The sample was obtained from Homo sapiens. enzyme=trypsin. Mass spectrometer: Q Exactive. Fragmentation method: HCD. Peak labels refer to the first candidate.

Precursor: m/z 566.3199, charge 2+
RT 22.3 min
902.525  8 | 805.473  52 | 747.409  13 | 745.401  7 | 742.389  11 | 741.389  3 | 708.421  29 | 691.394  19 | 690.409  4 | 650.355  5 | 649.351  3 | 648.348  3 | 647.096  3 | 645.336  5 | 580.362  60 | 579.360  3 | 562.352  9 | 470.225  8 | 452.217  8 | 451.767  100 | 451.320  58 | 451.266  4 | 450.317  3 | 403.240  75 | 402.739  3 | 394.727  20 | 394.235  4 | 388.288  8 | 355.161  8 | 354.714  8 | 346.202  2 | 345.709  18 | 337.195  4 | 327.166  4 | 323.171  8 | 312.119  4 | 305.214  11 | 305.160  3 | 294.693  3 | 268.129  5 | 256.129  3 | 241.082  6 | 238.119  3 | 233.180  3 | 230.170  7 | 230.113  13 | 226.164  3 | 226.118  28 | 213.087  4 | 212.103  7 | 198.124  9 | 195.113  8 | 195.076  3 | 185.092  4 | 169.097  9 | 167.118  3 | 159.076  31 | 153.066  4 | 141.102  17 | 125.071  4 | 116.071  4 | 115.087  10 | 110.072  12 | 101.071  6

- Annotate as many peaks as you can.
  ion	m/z
y1 +K[TMTpro]	451.320
y2 +E	580.362
y3 +Q	708.421
y4 +P	805.473
y4++	403.240
y5 +P	902.525
y5++	451.767
b2 +SA	159.076
b3 +A	230.113
b4 +P	327.166
y2-H2O	562.352
y3-H2O	690.409
y3-NH3	691.394
y4-H2O++	394.235
y4-NH3++	394.727
b3-H2O	212.103
AP-CO internal	141.102
PP-CO internal	167.118
AP internal	169.097
PP internal	195.113
PQ-CO internal	198.124
PQ internal	226.118
PPQ internal	323.171
PQE internal	355.161
PPQE internal	452.217
imm Q	101.071
whole tag	305.214

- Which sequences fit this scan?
  SAAPPQEK[TMTpro]
Conf.: very strong, 99%

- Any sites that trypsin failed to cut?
  None present.

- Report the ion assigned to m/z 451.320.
  The ion observed at m/z 451.320 is y1. It represents the last residue (K), charge 1+.

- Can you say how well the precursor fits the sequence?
  From the calculated m/z, 566.3201, an error of -0.3 ppm follows.

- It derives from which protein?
  Calpastatin (CAST, P20810), residues 270 to 277.